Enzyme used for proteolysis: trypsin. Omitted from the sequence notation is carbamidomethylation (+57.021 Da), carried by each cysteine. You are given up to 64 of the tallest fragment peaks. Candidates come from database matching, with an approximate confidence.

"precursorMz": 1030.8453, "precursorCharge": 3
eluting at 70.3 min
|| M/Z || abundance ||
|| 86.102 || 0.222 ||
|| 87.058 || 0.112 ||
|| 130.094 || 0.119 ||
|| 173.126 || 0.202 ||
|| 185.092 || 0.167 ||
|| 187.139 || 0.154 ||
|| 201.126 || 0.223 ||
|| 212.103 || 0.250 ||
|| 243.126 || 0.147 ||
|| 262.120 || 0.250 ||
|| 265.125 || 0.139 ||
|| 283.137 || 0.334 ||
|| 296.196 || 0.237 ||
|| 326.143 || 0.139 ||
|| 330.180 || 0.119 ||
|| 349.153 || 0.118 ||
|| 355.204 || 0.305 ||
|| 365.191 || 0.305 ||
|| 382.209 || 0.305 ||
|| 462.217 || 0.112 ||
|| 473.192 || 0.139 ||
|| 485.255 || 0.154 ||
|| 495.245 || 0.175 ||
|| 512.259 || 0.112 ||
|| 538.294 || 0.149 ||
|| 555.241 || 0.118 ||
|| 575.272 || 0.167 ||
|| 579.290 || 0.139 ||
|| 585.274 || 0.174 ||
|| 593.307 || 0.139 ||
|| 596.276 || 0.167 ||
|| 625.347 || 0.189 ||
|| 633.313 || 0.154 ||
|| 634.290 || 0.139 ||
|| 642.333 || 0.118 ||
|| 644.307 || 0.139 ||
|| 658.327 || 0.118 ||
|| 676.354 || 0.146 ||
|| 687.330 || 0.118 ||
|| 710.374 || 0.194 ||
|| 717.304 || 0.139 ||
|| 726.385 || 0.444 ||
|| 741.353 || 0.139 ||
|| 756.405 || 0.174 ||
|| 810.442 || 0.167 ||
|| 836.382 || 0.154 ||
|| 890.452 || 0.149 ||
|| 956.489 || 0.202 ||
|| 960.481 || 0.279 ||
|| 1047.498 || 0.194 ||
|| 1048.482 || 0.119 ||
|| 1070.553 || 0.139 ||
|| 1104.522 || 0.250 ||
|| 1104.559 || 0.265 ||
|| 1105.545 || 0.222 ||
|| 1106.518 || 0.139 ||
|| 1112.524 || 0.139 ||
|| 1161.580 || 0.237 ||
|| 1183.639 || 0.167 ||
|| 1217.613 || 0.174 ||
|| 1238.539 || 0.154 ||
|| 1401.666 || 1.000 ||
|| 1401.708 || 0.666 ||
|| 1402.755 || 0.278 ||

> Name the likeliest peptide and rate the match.
1. VTINPNAVFNIQNYTPSIGSAYTLFSMK | 99%

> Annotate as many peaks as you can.
| m/z | ion |
|---|---|
| 173.126 | a2 |
| 201.126 | b2 |
| 283.137 | internal-PNA |
| 296.196 | b3-H2O |
| 326.143 | internal-NPN |
| 365.191 | y3 |
| 382.209 | internal-PNAV |
| 512.259 | y4 |
| 625.347 | y5 |
| 644.307 | y12-NH3++ |
| 710.374 | b7 |
| 726.385 | y6 |
| 890.452 | y16++ |
| 960.481 | y8 |
| 1047.498 | y9 |
| 1070.553 | b10 |
| 1104.522 | y10 |
| 1183.639 | b11 |
| 1217.613 | y11 |
| 1401.708 | y13 |

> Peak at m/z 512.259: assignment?
At m/z 512.259 the ion is y4, which denotes the last 4 residues (FSMK), charge 1+.

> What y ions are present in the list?
y3, y4, y5, y6, y8, y9, y10, y11, y13 and y16.

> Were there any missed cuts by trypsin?
Count: 0.

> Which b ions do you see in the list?
b2, b7, b10 and b11.